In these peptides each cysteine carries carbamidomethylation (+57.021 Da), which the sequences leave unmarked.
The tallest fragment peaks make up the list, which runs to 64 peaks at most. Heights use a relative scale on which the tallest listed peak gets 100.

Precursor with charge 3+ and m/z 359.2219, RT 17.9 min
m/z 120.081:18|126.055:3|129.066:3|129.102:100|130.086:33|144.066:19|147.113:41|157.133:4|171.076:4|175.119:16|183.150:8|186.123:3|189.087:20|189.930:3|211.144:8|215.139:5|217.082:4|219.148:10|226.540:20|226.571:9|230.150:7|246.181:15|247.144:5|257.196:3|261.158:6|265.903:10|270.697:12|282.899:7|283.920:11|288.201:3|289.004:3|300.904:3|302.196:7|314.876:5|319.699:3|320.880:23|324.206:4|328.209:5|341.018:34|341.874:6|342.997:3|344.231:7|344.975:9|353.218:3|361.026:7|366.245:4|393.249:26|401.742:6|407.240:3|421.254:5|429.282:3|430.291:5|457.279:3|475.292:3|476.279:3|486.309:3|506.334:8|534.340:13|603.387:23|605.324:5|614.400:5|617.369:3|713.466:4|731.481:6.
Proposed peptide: DTKKPLFVK (prob. 0.99)
Molecular formula: C51H86N12O13
Monoisotopic mass: 1074.6437 Da
Cleavages seen: 8 of 8
Protein: 60S ribosomal protein L8 (FOMPIDRAFT_1127094, S8DYJ1)
Fragment assignments:
y1-H2O 129.10
y1 147.11
y1-NH3 130.09
y3 393.25
y8^3+ 320.88
y5 603.39
a2 189.09
imm F 120.08
y2 246.18
y4 506.33
y5^2+ 302.20
y6 731.48
y7^2+ 430.29
y6^2+ 366.25
b2 217.08
precursor-H2O^3+ 353.22
internal PLFV 457.28
internal KPLF 486.31

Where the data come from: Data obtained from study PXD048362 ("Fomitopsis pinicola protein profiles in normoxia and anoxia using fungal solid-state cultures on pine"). The sample under study is from Fomitopsis pinicola. Protein cleavage by trypsin. The instrument in this experiment was Orbitrap Exploris 480.